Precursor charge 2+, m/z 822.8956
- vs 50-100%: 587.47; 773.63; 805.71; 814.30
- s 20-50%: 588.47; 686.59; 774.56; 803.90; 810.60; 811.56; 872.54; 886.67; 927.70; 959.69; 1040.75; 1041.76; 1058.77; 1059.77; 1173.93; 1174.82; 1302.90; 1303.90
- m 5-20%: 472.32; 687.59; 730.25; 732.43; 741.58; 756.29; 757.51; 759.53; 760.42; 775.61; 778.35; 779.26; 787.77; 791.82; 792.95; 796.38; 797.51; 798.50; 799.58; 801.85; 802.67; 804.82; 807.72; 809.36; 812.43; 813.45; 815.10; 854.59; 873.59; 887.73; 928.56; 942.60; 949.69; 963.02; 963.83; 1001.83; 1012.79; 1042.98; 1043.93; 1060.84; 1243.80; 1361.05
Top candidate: DAGVEDGDLSVGQNLR [99%]
Theoretical neutral mass: 1643.7751 Da; Species: Selaginella moellendorffii; Measured neutral mass: 1643.777 Da; Peptide ends: one end was not made by the enzyme
Fragment assignments: y6 at 686.59, y7 at 773.63, y8 at 886.67, y9 at 1001.83, y10 at 1058.77, y11 at 1173.93, y12 at 1302.90, y14²⁺ at 730.25, b5 at 472.32, b8 at 759.53, b9 at 872.54, b10 at 959.69, b13 at 1243.80, b8-H2O at 741.58, b9-H2O at 854.59, b6 or y5 at 587.47, precursor-H2O²⁺ at 814.30, y6+i at 687.59, b8+i at 760.42, b9+i at 873.59, y8+i at 887.73, y10+i at 1059.77, y11+i at 1174.82, y12+i at 1303.90

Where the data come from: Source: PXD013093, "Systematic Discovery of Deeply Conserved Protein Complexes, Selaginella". The sample originates from Selaginella moellendorffii. Conditions of this sample: run type: fraction series; material: green tissue; extract: native protein extract, size exclusion chromatography; fraction: SEC fraction 20. Cleavage enzyme: trypsin. Tandem mass spectra were obtained on Orbitrap Fusion Lumos. Fragment masses are of low resolution, good to about 0.5 m/z.